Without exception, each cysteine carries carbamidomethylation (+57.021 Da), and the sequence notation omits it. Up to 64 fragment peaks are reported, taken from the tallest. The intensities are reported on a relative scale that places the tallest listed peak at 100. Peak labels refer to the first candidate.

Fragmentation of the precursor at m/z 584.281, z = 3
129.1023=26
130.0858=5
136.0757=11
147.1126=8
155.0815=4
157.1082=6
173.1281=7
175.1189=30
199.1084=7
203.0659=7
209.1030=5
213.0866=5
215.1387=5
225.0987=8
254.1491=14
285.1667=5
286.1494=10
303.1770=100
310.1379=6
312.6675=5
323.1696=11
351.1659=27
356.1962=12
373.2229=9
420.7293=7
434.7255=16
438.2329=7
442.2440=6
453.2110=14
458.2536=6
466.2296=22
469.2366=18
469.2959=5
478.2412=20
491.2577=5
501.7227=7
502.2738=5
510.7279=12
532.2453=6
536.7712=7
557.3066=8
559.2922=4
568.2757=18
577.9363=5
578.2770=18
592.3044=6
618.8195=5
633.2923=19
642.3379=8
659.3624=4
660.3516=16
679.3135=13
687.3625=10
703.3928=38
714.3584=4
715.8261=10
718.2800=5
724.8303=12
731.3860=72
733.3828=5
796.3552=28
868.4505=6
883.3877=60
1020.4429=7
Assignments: 136.0757 [imm(Y)], 157.1082 [y1-H2O], 175.1189 [y1], 209.1030 [internal AH], 225.0987 [internal HS], 285.1667 [y2-H2O], 286.1494 [y2-NH3], 303.1770 [y2], 434.7255 [b8++], 458.2536 [b4], 469.2366 [b9-H2O++], 478.2412 [b9++], 501.7227 [y8-H2O++], 510.7279 [y8++], 532.2453 [y4], 578.2770 [precursor-H2O+++], 633.2923 [y5], 642.3379 [b6-H2O], 660.3516 [b6], 703.3928 [a7], 714.3584 [b7-NH3], 715.8261 [b13-H2O++], 724.8303 [b13++], 731.3860 [b7], 796.3552 [y6], 868.4505 [b8], 883.3877 [y7], 1020.4429 [y8]
Possible identities:
1) RGLMTTAHSYTNDQR (confidence 99%)
Share of listed intensity explained: 64%
Backbone bonds with an ion: 9 of 14
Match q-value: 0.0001
Neutral mass: 1749.821 Da

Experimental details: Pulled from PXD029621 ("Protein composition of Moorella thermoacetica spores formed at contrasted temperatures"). The specimen is from Moorella thermoacetica ATCC 39073. The peptides come from proteins digested with trypsin. Instrument: Exactive Plus; fragmentation: HCD.